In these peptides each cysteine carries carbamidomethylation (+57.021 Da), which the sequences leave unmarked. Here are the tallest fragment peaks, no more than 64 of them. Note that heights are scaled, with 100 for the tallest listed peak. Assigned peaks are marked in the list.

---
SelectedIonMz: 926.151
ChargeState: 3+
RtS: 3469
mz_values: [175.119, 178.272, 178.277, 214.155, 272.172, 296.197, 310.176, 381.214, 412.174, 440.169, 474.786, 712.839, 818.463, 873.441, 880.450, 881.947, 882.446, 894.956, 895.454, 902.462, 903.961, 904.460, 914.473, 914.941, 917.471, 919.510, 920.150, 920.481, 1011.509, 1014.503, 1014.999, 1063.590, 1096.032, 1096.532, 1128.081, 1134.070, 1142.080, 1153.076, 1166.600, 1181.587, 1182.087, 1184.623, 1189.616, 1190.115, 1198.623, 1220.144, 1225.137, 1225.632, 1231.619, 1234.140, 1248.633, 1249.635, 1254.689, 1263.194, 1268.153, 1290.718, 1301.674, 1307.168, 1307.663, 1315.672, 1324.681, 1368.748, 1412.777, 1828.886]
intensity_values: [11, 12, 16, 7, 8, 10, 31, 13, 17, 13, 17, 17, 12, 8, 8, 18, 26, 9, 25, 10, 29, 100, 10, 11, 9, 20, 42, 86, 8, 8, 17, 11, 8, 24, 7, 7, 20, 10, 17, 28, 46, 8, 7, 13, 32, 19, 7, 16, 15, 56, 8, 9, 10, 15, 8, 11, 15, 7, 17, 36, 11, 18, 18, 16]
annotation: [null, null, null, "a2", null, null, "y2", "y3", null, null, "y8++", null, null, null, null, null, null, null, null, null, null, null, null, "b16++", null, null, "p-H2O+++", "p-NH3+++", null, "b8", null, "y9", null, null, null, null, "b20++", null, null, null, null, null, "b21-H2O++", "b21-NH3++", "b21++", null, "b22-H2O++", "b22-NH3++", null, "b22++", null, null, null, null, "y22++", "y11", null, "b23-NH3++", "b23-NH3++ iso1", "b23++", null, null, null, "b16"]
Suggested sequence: QLNEMRELGTSNLNLDARNLLAYK [strong, 90%]
Mods: none; Elemental formula: C118H198N36O39S; Calculated mass: 2775.4338 Da; Explained intensity: 40%; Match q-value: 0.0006; Organism: Saccharomyces cerevisiae; Stretches of unproven order: Q1-L2, N3-L8, G9-L13, N14-L15, A17-L20

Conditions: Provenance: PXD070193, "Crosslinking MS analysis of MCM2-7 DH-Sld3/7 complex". The analysed material came from Saccharomyces cerevisiae. BS3-crosslinked complex, glycerol gradient purified, acetone precipitated, reduced, alkylated, LysC/trypsin digested, C18 StageTip desalted, Superdex 30 SEC fractionated; nanoLC-MS/MS on Orbitrap Fusion Lumos. Conditions of this sample: run type: fraction series; material: purified MCM2-7 double hexamer-Sld3/Sld7 protein complex; treatment: BS3 crosslinking; dose: 5 mM BS3; extract: tryptic peptides, size exclusion enriched crosslinked peptides; fraction: SEC fraction 8. Cleavage enzyme: trypsin. MS instrument: Orbitrap Fusion Lumos.